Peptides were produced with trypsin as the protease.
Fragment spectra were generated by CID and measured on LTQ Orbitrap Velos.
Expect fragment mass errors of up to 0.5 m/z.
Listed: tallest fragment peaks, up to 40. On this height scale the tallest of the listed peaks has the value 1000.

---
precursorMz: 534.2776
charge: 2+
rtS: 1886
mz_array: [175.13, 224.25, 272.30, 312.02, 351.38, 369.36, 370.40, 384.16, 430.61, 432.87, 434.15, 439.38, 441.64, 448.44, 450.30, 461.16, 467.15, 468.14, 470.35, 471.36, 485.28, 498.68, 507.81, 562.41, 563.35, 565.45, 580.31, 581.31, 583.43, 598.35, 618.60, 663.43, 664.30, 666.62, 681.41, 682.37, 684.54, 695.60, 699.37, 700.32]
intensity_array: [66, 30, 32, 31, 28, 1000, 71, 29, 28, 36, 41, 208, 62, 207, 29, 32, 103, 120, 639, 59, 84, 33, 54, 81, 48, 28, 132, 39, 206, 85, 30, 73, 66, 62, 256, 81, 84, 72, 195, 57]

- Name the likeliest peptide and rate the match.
  DGPNTLTPPR
Est. probability: 99%
Other contenders: none

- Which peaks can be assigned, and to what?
  175.13 (y1) | 272.30 (y2) | 351.38 (y3-H2O) | 369.36 (y3) | 370.40 (y3 13C) | 384.16 (b4) | 439.38 (y8-H2O²⁺) | 448.44 (y8²⁺) | 470.35 (y4) | 471.36 (y4 13C) | 485.28 (b5) | 565.45 (y5-H2O) | 580.31 (b6-H2O) | 583.43 (y5) | 598.35 (b6) | 681.41 (b7-H2O) | 684.54 (y6) | 699.37 (b7) | 700.32 (b7 13C)